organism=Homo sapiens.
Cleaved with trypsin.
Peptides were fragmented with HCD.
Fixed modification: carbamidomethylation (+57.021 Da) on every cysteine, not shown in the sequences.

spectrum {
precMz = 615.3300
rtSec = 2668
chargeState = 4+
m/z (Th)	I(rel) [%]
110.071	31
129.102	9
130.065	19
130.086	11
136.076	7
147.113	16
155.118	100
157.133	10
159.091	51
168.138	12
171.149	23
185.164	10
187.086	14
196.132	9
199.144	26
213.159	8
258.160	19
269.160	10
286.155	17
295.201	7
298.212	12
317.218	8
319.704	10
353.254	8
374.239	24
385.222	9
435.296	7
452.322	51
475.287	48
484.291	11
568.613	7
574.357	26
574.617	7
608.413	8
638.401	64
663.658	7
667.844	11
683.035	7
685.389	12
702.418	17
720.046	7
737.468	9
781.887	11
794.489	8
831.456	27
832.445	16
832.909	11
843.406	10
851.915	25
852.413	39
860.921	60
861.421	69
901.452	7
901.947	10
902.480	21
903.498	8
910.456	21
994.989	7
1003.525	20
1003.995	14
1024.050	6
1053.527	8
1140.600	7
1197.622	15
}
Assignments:
mz,ion
147.113,y1 +K
317.218,y3 +GI
374.239,y4 +G
475.287,y5 +T
574.357,y6 +V
702.418,y7 +Q
831.456,y8 +E
1140.600,y11 +HTA
1197.622,y12 +G
667.844,y13^2+ +H
781.887,y15^2+ +NN
860.921,y17^2+ +GT
910.456,y18^2+ +V
129.102,y1-H2O
130.086,y1-NH3
685.389,y7-NH3
851.915,y17-H2O^2+
852.413,y17-NH3^2+
901.452,y18-H2O^2+
901.947,y18-NH3^2+
994.989,y19-NH3^2+
435.296,b4-H2O
171.149,int VV-CO
199.144,int VV
258.160,int VW-CO
286.155,int VW
298.212,int VVV
385.222,int VVW
484.291,int VVVW
110.071,imm(H)
159.091,imm(W)
861.421,y17^2+ isotope
Match: [Acetyl]-IVVVWVGTNNHGHTAEQVTGGIK, probability 90%
Theoretical neutral mass: 2457.2765 Da
Share of listed intensity explained: 57%
Bonds covered: 13 of 22
Protein: Platelet-activating factor acetylhydrolase IB subunit alpha1 (PAFAH1B3, Q15102)
Taxon: Homo sapiens
Measured neutral mass: 2457.291 Da
Order taken from the database: I1-W5, G7-T8, H13-A15, G21-I22